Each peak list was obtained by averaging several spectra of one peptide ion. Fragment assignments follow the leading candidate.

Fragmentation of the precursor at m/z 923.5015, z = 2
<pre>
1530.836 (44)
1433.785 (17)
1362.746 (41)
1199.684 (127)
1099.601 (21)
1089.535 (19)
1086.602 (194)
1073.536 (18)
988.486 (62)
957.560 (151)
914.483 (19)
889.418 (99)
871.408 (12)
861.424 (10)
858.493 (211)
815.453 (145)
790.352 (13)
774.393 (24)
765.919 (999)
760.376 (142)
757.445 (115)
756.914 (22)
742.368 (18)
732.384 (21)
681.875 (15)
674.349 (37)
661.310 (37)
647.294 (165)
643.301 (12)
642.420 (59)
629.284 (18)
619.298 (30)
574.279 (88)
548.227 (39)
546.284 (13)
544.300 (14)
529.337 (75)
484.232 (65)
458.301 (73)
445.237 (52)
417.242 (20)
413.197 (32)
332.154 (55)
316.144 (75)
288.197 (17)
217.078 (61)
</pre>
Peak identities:
217.078	b_2
288.197	y_2
316.144	b_3
332.154	int(PAY)
413.197	b_4
445.237	int(PAYL)
458.301	y_4
484.232	b_5
529.337	y_5
574.279	int(PAYLE)
619.298	a_6
629.284	b_6-H2O
642.420	y_6
647.294	b_6
681.875	y_12^2+
732.384	a_7
742.368	b_7-H2O
756.914	y_14-H2O^2+
757.445	y_7
760.376	b_7
765.919	y_14^2+
815.453	y_15^2+
858.493	y_8
861.424	a_8
871.408	b_8-H2O
889.418	b_8
914.483	p-H2O^2+
957.560	y_9
988.486	b_9
1086.602	y_10
1089.535	b_10
1199.684	y_11
1362.746	y_12
1433.785	y_13
1530.836	y_14
Sequences that fit:
1. SEVPAYLEVTDIAGLIR, 99%
Mods: none | Formula: C83H136N20O27 | Calculated monoisotopic mass: 1844.9884 Da | Explained intensity: 93% | Backbone bonds with an ion: 13 of 16 | Order not shown by the fragments: S1-E2, G14-L15, I16-R17

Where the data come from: Sample species: Zea mays. Fragmentation used: CID.